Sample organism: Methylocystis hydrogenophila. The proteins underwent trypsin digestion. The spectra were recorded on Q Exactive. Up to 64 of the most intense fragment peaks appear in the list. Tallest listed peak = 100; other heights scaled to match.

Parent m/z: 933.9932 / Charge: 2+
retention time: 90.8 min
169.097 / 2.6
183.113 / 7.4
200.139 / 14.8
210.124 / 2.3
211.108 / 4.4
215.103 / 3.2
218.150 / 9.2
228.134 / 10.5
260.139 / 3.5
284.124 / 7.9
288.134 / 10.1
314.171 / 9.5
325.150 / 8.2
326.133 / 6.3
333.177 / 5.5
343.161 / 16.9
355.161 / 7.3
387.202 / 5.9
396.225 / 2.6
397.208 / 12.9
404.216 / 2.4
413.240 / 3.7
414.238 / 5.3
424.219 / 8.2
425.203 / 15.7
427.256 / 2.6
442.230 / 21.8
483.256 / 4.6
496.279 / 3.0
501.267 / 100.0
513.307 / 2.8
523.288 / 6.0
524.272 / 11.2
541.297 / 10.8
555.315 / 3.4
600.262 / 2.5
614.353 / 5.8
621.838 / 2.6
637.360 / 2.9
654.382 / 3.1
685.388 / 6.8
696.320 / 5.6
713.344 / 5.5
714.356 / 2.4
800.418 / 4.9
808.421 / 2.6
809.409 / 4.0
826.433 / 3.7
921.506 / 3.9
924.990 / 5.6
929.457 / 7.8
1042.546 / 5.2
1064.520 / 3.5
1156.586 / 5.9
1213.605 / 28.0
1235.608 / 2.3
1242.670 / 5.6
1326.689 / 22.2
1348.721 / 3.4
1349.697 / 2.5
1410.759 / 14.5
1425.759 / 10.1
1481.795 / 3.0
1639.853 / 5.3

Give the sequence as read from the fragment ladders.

Converting the precursor at m/z 933.9932 (2+) to neutral mass gives 1865.972 Da.

The y ladder begins at 19.018 (water plus a proton) and is read from the C-terminus:
y2 218.150: +199.132 = tentatively A + K, order unknown
y3 333.177: +115.027 = D
y4 404.216: +71.039 = A
y5 501.267: +97.051 = P
y6 614.353: +113.086 = L/I
y7 685.388: +71.035 = A
y8 800.418: +115.030 = D
y9 929.457: +129.039 = E
y10 1042.546: +113.089 = L/I
y11 1156.586: +114.040 = N
y12 1213.605: +57.019 = G
y13 1326.689: +113.084 = L/I
y14 1425.759: +99.070 = V
y16 1639.853: +214.094 = tentatively D + V, order unknown
The last y ion falls 227.13 short of MH+, which corresponds to tentatively A + R, or L/I + N, or Q + V, order unknown

The b-ion series, read from the N-terminus, with a start of 1.007 (one proton):
b2 228.134: +227.127 = tentatively A + R, or L/I + N, or Q + V, order unknown
b3 343.161: +115.027 = D
b4 442.230: +99.069 = V
b5 541.297: +99.067 = V
b6 654.382: +113.085 = L/I

Partial sequence: (227.127 Da)DVVLGNLEDALPAD(199.132 Da). I and L are not distinguished.

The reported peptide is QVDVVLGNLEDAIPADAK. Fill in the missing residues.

- QV: calculated 227.127, observed 227.127
- AK: calculated 199.132, observed 199.132
The peptide's calculated mass is 1865.973 Da.

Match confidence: 0.99
Fragment annotation: 501.27: y5; 1213.61: y12; 1326.69: y13; 442.23: b4; 343.16: b3; 425.20: b4-NH3; 200.14: a2; 397.21: int(DAIP); 524.27: b5-NH3; 541.30: b5; 228.13: b2; 1425.76: y14; 314.17: int(VDV); 218.15: y2; 325.15: b3-H2O; 424.22: b4-H2O; 284.12: int(PAD); 929.46: y9; 355.16: int(PADA); 685.39: y7; 326.13: b3-NH3; 523.29: b5-H2O; 1156.59: y11; 614.35: y6; 924.99: precursor-H2O++; 333.18: y3; 1639.85: y16; 414.24: a4; 1042.55: y10; 800.42: y8; 483.26: y5-H2O; 211.11: b2-NH3; 921.51: b9-NH3; 413.24: int(VDVV); 1348.72: b13-H2O; 215.10: int(VD); 654.38: b6; 637.36: b6-NH3; 169.10: int(PA); 427.26: int(DVVL); 808.42: b8-NH3; 1349.70: b13-NH3; 404.22: y4; 210.12: b2-H2O